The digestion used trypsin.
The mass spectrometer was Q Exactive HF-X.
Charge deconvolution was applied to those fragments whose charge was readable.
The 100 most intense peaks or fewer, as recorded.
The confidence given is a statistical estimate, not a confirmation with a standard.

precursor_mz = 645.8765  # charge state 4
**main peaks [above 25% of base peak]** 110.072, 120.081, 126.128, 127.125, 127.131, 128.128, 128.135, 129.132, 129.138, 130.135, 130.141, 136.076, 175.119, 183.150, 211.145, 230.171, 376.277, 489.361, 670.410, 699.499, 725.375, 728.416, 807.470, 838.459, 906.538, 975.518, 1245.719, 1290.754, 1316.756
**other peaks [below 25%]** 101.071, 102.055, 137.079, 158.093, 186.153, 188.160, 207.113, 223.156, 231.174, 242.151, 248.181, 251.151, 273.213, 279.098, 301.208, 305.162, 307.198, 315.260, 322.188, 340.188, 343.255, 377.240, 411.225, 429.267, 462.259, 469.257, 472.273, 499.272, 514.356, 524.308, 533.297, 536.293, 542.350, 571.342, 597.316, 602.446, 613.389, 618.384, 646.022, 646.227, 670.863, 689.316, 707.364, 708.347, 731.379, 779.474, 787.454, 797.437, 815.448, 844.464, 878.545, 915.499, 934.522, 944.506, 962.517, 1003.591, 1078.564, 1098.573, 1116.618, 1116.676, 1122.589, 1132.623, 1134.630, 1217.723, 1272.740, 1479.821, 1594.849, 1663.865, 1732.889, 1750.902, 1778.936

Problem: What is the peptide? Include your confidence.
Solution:
* (tmt)-NQVVHVPLEAYDSSLPLIK(tmt) | 0.99

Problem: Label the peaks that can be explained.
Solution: 376.277 y1 +K(tmt); 489.361 y2 +I; 602.446 y3 +L; 699.499 y4 +P; 472.273 b2 +(tmt)-NQ; 571.342 b3 +V; 670.410 b4 +V; 807.470 b5 +H; 906.538 b6 +V; 1003.591 b7 +P; 1116.676 b8 +L; 1245.719 b9 +E; 1316.756 b10 +A; 1479.821 b11 +Y; 1594.849 b12 +D; 1663.865 b13-H2O; 1750.902 b14-H2O; 779.474 a5; 878.545 a6; 1217.723 a9; 1290.754 prec++; 183.150 int. PL-CO; 211.145 int. PL; 279.098 int. YD; 340.188 int. PLE; 411.225 int. PLEA; 689.316 int. PLEAYD; 101.071 immonium Q; 102.055 immonium E; 110.072 immonium H; 136.076 immonium Y; 230.171 whole tag; 126.128 reporter ion; 127.125 reporter ion; 127.131 reporter ion; 128.128 reporter ion; 128.135 reporter ion; 129.132 reporter ion; 129.138 reporter ion; 130.135 reporter ion; 130.141 reporter ion; 137.079 immonium Y 13C; 231.174 whole tag 13C

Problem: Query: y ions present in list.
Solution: y1, y2, y3 and y4.

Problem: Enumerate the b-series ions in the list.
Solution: b2, b3, b4, b5, b6, b7, b8, b9, b10, b11 and b12.

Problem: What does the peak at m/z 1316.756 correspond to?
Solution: m/z 1316.756 is assigned as b10, that is, the first 10 residues (NQVVHVPLEA), charge 1+.